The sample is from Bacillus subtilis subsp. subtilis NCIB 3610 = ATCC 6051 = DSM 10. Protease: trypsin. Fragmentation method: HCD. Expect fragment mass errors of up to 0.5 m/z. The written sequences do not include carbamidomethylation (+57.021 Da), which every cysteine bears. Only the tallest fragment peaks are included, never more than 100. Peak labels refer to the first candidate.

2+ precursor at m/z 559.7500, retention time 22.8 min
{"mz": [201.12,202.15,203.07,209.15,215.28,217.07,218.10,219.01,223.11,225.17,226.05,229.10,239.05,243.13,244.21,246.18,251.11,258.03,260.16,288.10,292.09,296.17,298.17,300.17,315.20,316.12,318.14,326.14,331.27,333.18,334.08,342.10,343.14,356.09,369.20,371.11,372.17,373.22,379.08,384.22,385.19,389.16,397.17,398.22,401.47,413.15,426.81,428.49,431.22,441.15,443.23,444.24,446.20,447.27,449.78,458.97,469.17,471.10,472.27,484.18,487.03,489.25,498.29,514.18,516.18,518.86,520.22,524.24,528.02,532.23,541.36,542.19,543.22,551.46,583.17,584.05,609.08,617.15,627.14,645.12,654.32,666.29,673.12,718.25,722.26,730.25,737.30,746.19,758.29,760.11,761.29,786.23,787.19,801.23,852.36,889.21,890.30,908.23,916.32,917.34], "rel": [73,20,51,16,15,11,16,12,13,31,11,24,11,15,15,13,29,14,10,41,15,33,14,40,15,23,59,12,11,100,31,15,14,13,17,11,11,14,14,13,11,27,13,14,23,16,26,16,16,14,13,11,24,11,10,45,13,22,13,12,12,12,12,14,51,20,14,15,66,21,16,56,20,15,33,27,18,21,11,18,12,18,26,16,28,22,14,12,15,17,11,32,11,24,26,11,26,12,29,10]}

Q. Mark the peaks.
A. 333.18 y(2) | 318.14 b(3) | 516.18 y(8)++ | 203.07 b(2) | 458.97 y(7)++ | 583.17 y(4) | 786.23 b(7) | 916.32 y(7) | 389.16 b(4) | 673.12 b(6) | 801.23 y(6) | 446.20 y(3) | 730.25 y(5) | 787.19 b(7) isotope | 917.34 y(7) isotope

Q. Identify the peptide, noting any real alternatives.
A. SDDAM(ox)HIWK - 0.99

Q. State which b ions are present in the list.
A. b2, b3, b4, b6 and b7.

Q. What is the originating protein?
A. Aminomethyltransferase (gcvT, P54378), residues 201 to 209.